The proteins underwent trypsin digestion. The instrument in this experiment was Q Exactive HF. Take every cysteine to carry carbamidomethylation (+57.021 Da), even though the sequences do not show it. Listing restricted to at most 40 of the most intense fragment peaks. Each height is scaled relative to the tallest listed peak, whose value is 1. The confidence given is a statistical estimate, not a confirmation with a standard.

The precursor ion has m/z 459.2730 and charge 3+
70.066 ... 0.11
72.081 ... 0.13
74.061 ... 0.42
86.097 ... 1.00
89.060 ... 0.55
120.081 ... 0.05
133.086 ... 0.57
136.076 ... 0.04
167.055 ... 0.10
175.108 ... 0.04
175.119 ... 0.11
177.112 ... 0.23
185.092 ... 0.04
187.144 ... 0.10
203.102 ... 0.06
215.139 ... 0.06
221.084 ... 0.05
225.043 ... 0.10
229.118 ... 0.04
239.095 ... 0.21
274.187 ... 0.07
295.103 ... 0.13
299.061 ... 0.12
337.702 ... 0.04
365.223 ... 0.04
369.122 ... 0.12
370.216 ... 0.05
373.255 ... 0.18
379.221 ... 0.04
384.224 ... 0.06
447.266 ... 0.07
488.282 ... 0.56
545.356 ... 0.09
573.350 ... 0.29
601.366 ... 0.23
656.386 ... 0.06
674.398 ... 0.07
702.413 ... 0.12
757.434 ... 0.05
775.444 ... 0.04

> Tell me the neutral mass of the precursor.
The m/z less the proton mass (1.00728), all multiplied by 3, is 1374.797 Da.

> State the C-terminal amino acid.
Arginine (R).

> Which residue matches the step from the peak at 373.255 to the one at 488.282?
The separation is 115.027, consistent with aspartate (D) at residue mass 115.027.

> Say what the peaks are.
175.12 [y1 +R]; 274.19 [y2 +V]; 373.26 [y3 +V]; 488.28 [y4 +D]; 601.37 [y5 +L]; 702.41 [y6 +T]; 573.35 [b5]; 674.40 [b6 +T]; 337.70 [b6^2+]; 775.44 [b7 +T]; 120.08 [b2-17^2+]; 656.39 [b6-18]; 757.43 [b7-18]; 379.22 [b7-18^2+]; 545.36 [a5]; 175.11 [int(TT-28)]; 185.09 [int(TT-18)]; 187.14 [int(IT-28)]; 203.10 [int(TT)]; 215.14 [int(IT)]; 229.12 [int(LD)]; 72.08 [Imm-V]; 74.06 [Imm-T]; 86.10 [Imm-L/I]

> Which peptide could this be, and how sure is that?
RVFGITTLDVVR
Posterior probability: 0.99

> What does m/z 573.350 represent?
The ion b5 gives the peak at m/z 573.350; it corresponds to the first 5 residues (RVFGI), charge 1+.

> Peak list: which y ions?
y1, y2, y3, y4, y5 and y6.